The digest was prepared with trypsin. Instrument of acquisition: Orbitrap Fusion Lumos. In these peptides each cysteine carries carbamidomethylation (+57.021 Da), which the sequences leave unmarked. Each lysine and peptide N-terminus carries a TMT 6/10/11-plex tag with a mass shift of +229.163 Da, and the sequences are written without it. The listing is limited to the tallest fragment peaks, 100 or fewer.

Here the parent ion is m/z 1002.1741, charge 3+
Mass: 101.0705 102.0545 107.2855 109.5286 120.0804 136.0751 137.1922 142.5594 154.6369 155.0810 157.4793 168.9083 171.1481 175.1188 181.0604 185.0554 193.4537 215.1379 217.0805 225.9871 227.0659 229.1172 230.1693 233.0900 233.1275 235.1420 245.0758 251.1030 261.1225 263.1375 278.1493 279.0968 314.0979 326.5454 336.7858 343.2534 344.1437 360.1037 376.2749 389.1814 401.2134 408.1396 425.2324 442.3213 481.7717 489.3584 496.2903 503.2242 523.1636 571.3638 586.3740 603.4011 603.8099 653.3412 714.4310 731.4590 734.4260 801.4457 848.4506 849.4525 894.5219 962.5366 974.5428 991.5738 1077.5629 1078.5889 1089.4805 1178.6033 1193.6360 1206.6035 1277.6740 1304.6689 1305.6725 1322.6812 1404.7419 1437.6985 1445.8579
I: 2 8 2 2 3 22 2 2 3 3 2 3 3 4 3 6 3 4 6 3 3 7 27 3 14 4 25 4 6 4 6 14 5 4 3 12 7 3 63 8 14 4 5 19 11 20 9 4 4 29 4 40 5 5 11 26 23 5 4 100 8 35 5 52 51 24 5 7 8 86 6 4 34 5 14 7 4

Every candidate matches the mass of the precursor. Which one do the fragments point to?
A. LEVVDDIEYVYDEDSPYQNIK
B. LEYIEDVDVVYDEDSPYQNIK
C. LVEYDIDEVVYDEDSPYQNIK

Option C. Matching the b and y ions to the spectrum gives 15 for A, 15 for B and 20 for C.

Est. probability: 0.99
Peak assignments: 849.4525 = b5+, 1206.6035 = b8+, 376.2749 = y1+, 991.5738 = y6+, 1077.5629 = b7+, 603.4011 = y3+, 962.5366 = b6+, 1305.6725 = b9+, 571.3638 = b3+, 230.1693 = tag ion, 731.4590 = y4+, 245.0758 = int(DE), 734.4260 = b4+, 136.0751 = imm Y, 489.3584 = y2+, 442.3213 = b2+, 279.0968 = int(YD), 233.1275 = int(PY-CO), 1404.7419 = b10+, 343.2534 = b1+, 714.4310 = y4-NH3+, 496.2903 = y6++, 894.5219 = y5+, 1193.6360 = y8+, 389.1814 = int(PYQ), 102.0545 = imm E, 344.1437 = int(DID), 1178.6033 = a8+, 1437.6985 = y10+, 229.1172 = int(VE), 261.1225 = int(PY), 217.0805 = int(DE-CO), 1277.6740 = a9+, 1322.6812 = y9+, 974.5428 = y6-NH3+, 408.1396 = int(EYD), 503.2242 = int(PYQN), 235.1420 = int(VY-CO), 523.1636 = int(YDED), 586.3740 = y3-NH3+, 1304.6689 = y9-H2O+, 251.1030 = int(YD-CO), 263.1375 = int(VY), 227.0659 = int(DE-H2O), 360.1037 = int(DED), 101.0705 = imm Q